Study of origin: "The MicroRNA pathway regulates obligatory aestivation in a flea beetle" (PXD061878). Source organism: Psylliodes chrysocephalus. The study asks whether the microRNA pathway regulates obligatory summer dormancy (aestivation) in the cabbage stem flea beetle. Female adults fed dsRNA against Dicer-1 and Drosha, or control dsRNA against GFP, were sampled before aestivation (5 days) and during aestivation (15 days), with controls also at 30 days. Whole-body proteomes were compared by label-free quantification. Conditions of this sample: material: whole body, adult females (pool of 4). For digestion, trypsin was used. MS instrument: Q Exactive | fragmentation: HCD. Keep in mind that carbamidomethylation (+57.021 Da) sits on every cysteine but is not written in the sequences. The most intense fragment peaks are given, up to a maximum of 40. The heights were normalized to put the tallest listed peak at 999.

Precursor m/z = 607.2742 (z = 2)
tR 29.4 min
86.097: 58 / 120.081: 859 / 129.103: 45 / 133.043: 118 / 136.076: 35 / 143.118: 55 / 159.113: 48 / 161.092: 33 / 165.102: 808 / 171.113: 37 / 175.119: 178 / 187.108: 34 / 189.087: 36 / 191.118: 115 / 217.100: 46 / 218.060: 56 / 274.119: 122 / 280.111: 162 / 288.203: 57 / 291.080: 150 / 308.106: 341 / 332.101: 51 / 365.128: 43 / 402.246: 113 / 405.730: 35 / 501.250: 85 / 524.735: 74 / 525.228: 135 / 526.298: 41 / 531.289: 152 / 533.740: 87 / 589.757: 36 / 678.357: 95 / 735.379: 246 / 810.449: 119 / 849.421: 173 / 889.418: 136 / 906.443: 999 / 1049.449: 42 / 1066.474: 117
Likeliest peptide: FCGNGFENIR
Probability: 99%
Mods: only the fixed ones; Molecular formula: C52H76N16O16S; Precursor mass error: -0.6 ppm; Explained intensity: 70%; Backbone bonds with an ion: 9 of 9; Source protein: Pulmonary surfactant-associated protein B (PSYICH_LOCUS5570, A0A9P0CT77); Location: 725-734; Observed mass: 1212.534 Da
Fragment annotation: 86.097 L/I immonium, 120.081 F immonium, 133.043 C(cam) immonium, 175.119 y1, 218.060 internal CG, 280.111 a2, 288.203 y2, 308.106 b2, 332.101 internal CGN, 365.128 b3, 402.246 y3, 524.735 y9-H2O++, 525.228 y9-NH3++, 531.289 y4, 533.740 y9++, 678.357 y5, 735.379 y6, 849.421 y7, 889.418 y8-NH3, 906.443 y8, 1049.449 y9-NH3, 1066.474 y9